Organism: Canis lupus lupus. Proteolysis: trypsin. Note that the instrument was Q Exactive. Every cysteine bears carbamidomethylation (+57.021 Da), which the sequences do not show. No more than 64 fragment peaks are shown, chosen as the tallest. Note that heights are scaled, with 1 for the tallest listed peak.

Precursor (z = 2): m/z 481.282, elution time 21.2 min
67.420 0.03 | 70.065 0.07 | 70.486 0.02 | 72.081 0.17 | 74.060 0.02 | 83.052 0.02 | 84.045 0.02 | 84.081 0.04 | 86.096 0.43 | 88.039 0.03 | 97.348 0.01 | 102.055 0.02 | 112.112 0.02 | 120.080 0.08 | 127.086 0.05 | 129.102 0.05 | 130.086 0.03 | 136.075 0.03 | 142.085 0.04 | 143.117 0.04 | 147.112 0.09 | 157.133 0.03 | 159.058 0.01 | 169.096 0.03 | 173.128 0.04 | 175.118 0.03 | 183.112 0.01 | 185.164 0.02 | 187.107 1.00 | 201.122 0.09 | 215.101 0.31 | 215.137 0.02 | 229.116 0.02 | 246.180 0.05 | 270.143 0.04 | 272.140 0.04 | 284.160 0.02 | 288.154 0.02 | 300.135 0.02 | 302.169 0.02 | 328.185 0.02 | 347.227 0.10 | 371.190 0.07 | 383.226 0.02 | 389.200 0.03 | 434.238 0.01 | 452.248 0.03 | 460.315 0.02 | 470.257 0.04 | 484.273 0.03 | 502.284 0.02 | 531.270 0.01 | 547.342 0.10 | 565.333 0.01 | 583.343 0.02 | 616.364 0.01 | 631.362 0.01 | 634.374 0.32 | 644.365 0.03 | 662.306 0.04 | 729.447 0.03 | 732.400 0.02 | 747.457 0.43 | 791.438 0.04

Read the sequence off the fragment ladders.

Taking the precursor at m/z 481.282 with its charge of 2+, we get a neutral mass of 960.549 Da.

y fragments, read from the C-terminus, starting with one water and one proton (19.018):
y1 147.112: +128.094 = K
y2 246.180: +99.068 = V
y3 347.227: +101.047 = T
y4 460.315: +113.088 = L/I
y5 547.342: +87.027 = S
y6 634.374: +87.032 = S
y7 747.457: +113.083 = L/I
Final y -> MH+: 214.10 = perhaps D + V (order unknown)

b ladder (N-terminus first), start = proton (1.007):
b2 215.101: +214.094 = perhaps D + V (order unknown)
b3 328.185: +113.084 = L/I

From these steps alone: [gap 214.094]LSSLTVK. L is written for L/I.

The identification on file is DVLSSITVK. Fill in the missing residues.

Gap 214.094 -> DV (214.095)
The peptide's calculated mass is 960.549 Da.

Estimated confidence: 0.99
Annotated peaks:
m/z 147.112: y1
m/z 246.180: y2
m/z 347.227: y3
m/z 460.315: y4
m/z 547.342: y5
m/z 634.374: y6
m/z 747.457: y7
m/z 215.101: b2
m/z 328.185: b3
m/z 129.102: y1-H2O
m/z 130.086: y1-NH3
m/z 616.364: y6-H2O
m/z 729.447: y7-H2O
m/z 88.039: a1
m/z 187.107: a2
m/z 173.128: int(LS-CO)
m/z 183.112: int(LS-H2O)
m/z 201.122: int(LS)
m/z 215.137: int(IT)
m/z 270.143: int(LSS-H2O)
m/z 284.160: int(SIT-H2O)
m/z 288.154: int(LSS)
m/z 302.169: int(SIT)
m/z 389.200: int(SSIT)
m/z 72.081: imm. V
m/z 74.060: imm. T
m/z 84.081: imm. K-NH3
m/z 86.096: imm. L/I